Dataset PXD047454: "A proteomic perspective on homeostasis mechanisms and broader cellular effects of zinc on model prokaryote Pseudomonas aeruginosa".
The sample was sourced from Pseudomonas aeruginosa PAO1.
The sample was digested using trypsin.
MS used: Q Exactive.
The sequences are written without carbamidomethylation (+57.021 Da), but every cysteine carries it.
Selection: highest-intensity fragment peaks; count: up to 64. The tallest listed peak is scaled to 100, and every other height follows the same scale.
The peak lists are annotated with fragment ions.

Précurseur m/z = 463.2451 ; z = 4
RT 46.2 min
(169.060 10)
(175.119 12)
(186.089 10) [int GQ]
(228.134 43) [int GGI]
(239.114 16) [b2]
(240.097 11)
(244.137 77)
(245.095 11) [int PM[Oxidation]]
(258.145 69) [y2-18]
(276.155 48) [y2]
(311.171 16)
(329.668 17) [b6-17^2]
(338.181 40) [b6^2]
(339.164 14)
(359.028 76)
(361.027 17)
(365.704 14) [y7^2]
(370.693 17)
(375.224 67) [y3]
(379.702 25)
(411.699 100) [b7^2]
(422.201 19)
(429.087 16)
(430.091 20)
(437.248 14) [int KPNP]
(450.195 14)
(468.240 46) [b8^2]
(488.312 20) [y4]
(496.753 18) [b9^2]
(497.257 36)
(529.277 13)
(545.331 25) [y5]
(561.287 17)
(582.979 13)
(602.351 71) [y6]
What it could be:
1) HTKPNPM[Oxidation]LGQQGGIVEK | 0.99
Mass error: -0.2 ppm
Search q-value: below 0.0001
Protein match: Large ribosomal subunit protein uL24 (rplX, Q9HWE6)
Position in protein: 44-60
Taxon: Pseudomonas aeruginosa